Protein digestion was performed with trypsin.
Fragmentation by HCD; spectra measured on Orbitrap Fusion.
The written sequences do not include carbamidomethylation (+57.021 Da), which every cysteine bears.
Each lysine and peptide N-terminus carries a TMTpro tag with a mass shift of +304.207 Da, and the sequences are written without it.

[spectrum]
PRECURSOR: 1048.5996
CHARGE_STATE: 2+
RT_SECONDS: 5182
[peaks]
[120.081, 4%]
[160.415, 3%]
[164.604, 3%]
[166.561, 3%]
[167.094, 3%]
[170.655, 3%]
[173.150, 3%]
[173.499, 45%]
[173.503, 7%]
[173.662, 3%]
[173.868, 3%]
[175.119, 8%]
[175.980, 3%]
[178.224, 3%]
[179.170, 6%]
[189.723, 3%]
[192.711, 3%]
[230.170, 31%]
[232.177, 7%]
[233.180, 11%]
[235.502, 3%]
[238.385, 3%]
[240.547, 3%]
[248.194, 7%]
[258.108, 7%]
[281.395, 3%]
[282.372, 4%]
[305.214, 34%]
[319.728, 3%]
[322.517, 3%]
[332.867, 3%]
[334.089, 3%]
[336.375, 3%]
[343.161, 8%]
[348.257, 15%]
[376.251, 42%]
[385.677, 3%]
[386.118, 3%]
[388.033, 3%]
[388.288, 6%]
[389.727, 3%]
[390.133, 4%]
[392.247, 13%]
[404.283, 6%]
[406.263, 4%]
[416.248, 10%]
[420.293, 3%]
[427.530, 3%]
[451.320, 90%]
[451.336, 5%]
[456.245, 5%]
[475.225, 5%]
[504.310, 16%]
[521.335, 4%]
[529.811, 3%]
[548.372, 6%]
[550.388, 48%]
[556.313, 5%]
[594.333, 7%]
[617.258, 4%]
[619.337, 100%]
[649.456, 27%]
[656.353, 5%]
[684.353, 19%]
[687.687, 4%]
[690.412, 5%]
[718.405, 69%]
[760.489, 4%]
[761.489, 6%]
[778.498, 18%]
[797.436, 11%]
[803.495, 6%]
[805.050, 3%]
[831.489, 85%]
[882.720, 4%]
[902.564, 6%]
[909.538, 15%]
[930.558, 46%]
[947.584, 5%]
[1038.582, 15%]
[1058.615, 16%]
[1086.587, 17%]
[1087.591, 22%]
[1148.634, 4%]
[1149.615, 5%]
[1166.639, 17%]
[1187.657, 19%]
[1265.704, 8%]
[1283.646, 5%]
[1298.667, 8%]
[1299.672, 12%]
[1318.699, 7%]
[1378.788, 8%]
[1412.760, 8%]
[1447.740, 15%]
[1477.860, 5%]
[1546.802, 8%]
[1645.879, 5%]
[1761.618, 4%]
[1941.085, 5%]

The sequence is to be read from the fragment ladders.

The precursor is at m/z 1048.5996, its charge is 2+, and its neutral mass is 2095.185 Da.

In the y series, reading runs from the C-terminus and begins at water plus a proton (19.018):
y1 451.320: +432.302 = K(+304.21)
y2 550.388: +99.068 = V
y3 649.456: +99.068 = V
y4 778.498: +129.042 = E
y5 909.538: +131.040 = M
y6 1038.582: +129.044 = E
y7 1166.639: +128.057 = Q
y8 1265.704: +99.065 = V
y9 1378.788: +113.084 = L/I
y10 1477.860: +99.072 = V
Gap between the last y ion and the whole peptide (MH+): 618.33 = possibly Q + W, after taking off the terminal +304.21 (order not shown)

b-ion series, N-terminus onward, starting at 1.007 (a proton):
b1 376.251: +375.244 = A with the terminal +304.21
b2 504.310: +128.059 = Q
b3 619.337: +115.027 = D
b4 718.405: +99.068 = V
b5 831.489: +113.084 = L/I
b6 930.558: +99.069 = V
b7 1058.615: +128.057 = Q
b8 1187.657: +129.042 = E
b9 1318.699: +131.042 = M
b10 1447.740: +129.041 = E
b11 1546.802: +99.062 = V
b12 1645.879: +99.077 = V
Beyond the last b ion, up to the whole peptide (MH+, less water): 432.30 = K(+304.21)

Peptide matched to the spectrum: AQDVLVQEMEVVK, computed mass 2095.184 Da. Caveat: nothing in these steps tells L from I.

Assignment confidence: 99%
Identified fragments:
258.108  int QE
305.214  intact tag
343.161  int QDV
348.257  a1
376.251  b1
390.133  int EME
451.320  y1
456.245  int QDVL
504.310  b2
550.388  y2
619.337  b3
649.456  y3
690.412  a4
718.405  b4
760.489  y4-H2O
778.498  y4
803.495  a5
831.489  b5
902.564  a6
909.538  y5
930.558  b6
1038.582  y6
1058.615  b7
1148.634  y7-H2O
1149.615  y7-NH3
1166.639  y7
1187.657  b8
1265.704  y8
1318.699  b9
1378.788  y9
1447.740  b10
1477.860  y10
1546.802  b11
1645.879  b12